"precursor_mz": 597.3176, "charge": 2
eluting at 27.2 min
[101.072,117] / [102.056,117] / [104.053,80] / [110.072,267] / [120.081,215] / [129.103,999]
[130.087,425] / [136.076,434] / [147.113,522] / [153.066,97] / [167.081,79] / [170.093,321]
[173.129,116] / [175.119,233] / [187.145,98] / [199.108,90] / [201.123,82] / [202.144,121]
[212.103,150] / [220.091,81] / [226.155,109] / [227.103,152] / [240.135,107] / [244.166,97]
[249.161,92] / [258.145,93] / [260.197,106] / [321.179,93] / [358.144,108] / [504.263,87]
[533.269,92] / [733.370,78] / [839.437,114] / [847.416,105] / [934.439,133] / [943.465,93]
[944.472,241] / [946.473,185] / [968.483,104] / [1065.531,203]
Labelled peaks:
147.113	y1
260.197	y2
839.437	y7
968.483	y8
1065.531	y9
533.269	y9++
226.155	b2
934.439	b8
129.103	y1-H2O
130.087	y1-NH3
358.144	internal-PEM
102.056	immonium E
104.053	immonium M
120.081	immonium F
Ranking:
1) KPEMFETAIK (prob. 0.99)
Molecular formula: C54H88N12O16S | Calculated monoisotopic mass: 1192.6162 Da | Mass error: +3.7 ppm | Backbone bonds with an ion: 5 of 9 | Protein match: General transcription factor II-I (GTF2I, P78347) | Residues whose order the peaks leave open: M4-A8

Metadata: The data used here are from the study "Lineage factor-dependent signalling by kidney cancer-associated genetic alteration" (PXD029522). The sample material stems from Homo sapiens. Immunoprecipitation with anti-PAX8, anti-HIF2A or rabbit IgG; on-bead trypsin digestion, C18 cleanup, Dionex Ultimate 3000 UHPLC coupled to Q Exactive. Recorded for this sample: material: cells; health: clear cell renal cell carcinoma; treatment: anti-PAX8 pull-down. Enzymatic digestion was performed using trypsin. Spectra were acquired by HCD fragmentation; the instrument was Q Exactive.